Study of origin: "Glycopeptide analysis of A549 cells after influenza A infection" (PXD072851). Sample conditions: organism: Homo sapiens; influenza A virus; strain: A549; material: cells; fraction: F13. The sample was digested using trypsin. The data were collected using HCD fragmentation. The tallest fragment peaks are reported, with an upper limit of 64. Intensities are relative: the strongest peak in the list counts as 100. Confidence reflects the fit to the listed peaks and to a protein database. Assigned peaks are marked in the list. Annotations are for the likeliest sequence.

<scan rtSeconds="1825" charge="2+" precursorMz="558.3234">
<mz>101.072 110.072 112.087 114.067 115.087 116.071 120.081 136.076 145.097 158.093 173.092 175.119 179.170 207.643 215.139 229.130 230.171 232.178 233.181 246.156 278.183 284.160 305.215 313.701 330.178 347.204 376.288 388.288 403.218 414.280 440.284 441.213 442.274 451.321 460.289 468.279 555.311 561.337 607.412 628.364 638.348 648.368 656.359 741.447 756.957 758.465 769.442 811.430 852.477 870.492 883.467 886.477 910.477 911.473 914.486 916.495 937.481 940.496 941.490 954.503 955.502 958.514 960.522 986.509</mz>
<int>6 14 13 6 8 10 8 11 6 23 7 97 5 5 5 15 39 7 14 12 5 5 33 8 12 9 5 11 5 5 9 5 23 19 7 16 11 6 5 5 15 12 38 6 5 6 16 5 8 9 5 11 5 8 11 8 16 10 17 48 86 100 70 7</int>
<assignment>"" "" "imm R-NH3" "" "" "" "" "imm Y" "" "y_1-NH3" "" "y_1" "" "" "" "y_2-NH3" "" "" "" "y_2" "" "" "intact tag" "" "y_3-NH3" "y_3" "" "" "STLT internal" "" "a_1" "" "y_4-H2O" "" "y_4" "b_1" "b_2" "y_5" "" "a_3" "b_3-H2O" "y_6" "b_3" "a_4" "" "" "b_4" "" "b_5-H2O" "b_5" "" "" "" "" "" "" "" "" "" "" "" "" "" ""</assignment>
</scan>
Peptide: (tmtpro)-YSTLTAR (99%)
Mods: a TMTpro tag on the N-terminus
Molecular formula: C43[13C]7H83N11[15N]2O15
Precursor error: +1.4 ppm
Cleavages seen: 6 of 6
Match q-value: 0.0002
From protein: LIM and cysteine-rich domains protein 1 (LMCD1, Q9NZU5)
Organism: Homo sapiens
Neutral mass: 1114.632 Da
Stretches of unproven order: none